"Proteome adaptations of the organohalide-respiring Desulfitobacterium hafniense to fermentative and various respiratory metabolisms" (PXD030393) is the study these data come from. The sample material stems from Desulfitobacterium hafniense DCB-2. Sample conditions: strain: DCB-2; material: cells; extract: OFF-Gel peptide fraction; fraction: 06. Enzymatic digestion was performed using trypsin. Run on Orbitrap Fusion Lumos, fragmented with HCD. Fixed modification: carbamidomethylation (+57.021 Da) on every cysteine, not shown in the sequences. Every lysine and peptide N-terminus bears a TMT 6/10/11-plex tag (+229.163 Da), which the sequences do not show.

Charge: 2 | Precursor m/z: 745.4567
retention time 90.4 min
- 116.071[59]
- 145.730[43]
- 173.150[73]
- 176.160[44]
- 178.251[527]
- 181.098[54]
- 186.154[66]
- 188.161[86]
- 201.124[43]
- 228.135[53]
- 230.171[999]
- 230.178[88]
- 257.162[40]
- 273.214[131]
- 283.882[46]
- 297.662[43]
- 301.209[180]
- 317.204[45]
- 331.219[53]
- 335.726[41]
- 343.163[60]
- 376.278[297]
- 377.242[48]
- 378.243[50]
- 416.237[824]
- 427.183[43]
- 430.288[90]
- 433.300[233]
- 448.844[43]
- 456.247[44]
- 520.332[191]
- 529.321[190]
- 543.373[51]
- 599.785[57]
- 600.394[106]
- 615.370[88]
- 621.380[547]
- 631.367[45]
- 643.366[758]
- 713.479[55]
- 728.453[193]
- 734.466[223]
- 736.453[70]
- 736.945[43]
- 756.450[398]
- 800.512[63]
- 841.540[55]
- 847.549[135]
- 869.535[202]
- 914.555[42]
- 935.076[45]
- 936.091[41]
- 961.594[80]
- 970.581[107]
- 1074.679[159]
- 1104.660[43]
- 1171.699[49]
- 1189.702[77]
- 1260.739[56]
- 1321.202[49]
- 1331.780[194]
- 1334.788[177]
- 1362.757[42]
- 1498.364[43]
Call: ADLNLITSGK, 0.99
PTMs: only the fixed ones; Elemental formula: C60[13C]8H118N14[15N]2O20; Error: +4.8 ppm; Bonds covered: 9 of 9; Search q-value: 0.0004; Order not fixed by the main ion series: none
Fragment ions: {"376.278": "y1+", "433.300": "y2+", "520.332": "y3+", "621.380": "y4+", "734.466": "y5+", "847.549": "y6+", "961.594": "y7+", "1074.679": "y8+", "1189.702": "y9+", "301.209": "b1+", "416.237": "b2+", "529.321": "b3+", "643.366": "b4+", "756.450": "b5+", "869.535": "b6+", "970.581": "b7+", "1171.699": "y9-H2O+", "273.214": "a1+", "615.370": "a4+", "728.453": "a5+", "841.540": "a6+", "736.453": "p-H2O++", "736.945": "p-NH3++", "228.135": "internal LN", "343.163": "internal DLN", "456.247": "internal DLNL", "230.171": "intact tag"}